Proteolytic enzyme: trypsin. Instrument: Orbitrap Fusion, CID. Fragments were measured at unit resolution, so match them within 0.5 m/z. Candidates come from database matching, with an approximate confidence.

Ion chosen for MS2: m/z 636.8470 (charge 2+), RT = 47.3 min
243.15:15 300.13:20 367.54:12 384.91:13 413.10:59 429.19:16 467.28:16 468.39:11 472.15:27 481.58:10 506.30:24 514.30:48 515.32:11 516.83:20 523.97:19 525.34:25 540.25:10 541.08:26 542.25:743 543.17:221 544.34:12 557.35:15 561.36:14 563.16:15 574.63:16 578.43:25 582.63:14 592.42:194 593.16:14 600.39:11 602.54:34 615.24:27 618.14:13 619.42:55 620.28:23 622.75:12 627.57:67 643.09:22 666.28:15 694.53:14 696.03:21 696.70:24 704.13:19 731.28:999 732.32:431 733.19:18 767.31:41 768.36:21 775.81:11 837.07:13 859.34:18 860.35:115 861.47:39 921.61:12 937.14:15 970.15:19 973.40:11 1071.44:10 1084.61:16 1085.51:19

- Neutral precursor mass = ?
  1271.679 Da, from (m/z − 1.00728) × 2.

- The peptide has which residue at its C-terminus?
  That is alanine (A).

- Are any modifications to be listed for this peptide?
  None.

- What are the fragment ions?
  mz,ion
506.30,y5
731.28,y8
860.35,y9
300.13,b3
413.10,b4
542.25,b5
767.31,b8
514.30,a5
543.17,b5 M+1
732.32,y8 M+1
768.36,b8 M+1
861.47,y9 M+1

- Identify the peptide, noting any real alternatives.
  1. GLELEPGAGLFVA (confidence 0.99)

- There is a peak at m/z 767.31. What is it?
  The ion observed at m/z 767.31 is b8. It represents the first 8 residues (GLELEPGA), charge 1+.